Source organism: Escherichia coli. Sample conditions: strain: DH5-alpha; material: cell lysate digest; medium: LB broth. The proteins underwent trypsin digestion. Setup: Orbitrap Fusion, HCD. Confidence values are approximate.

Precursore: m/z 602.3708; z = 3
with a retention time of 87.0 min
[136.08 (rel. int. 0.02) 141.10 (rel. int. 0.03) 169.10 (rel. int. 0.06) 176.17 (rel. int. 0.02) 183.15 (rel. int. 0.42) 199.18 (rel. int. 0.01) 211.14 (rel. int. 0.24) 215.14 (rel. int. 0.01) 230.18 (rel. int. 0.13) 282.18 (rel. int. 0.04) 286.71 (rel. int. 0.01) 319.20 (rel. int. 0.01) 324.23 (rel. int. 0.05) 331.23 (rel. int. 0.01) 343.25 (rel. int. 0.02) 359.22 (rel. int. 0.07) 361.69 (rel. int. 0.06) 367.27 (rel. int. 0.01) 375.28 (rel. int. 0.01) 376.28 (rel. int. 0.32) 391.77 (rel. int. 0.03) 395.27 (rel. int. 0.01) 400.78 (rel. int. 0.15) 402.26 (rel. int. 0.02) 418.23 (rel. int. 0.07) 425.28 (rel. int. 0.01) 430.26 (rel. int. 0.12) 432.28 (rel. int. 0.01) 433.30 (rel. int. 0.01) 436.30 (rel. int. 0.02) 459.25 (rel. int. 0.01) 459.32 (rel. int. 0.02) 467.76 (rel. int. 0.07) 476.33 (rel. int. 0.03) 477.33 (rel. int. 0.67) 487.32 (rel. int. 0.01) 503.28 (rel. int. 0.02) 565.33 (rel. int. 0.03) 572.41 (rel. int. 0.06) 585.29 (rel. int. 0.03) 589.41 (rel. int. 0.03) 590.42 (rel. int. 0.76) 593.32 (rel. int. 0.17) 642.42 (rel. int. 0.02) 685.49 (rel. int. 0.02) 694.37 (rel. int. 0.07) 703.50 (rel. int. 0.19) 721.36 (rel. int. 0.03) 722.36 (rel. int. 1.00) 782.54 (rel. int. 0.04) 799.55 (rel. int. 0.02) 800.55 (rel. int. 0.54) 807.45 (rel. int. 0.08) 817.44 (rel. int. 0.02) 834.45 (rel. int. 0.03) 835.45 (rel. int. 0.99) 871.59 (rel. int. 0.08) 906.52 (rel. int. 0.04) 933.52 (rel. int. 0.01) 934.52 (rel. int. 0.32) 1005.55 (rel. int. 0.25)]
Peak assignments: y1 +K[TMT6plex] 376.28, y2 +T 477.33, y3 +L 590.42, y4 +I 703.50, y5 +P 800.55, y5(2+) 400.78, y6 +A 871.59, y6(2+) 436.30, b1 +[TMT6plex]-E 359.22, b2 +A 430.26, b3 +Y 593.32, b4 +E 722.36, b5 +L 835.45, b6 +V 934.52, b7 +A 1005.55, y2-H2O 459.32, y3-H2O 572.41, y3-H2O(2+) 286.71, y4-H2O 685.49, y4-H2O(2+) 343.25, y5-H2O 782.54, y5-H2O(2+) 391.77, b5-H2O 817.44, a1 331.23, a2 402.26, a3 565.33, a4 694.37, a5 807.45, a6 906.52, internal-AP-CO 141.10, internal-AP 169.10, internal-PI-CO 183.15, internal-PI 211.14, internal-LT 215.14, internal-API 282.18, internal-PIL 324.23, internal-APIL 395.27, internal-PILT 425.28, imm(Y) 136.08
Best hit: [TMT6plex]-EAYELVAPILTK[TMT6plex]
Confidence: 99%
Modifications: a TMT 6/10/11-plex tag on the N-terminus and a TMT 6/10/11-plex tag on K12; Calculated mass: 1804.0752 Da; Precursor mass error: +8.5 ppm; Share of listed intensity explained: 91%; Backbone bonds with an ion: 11 of 11; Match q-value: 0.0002; Source protein: 6-phosphogluconate dehydrogenase, decarboxylating (gnd, P00350); Location: 147-158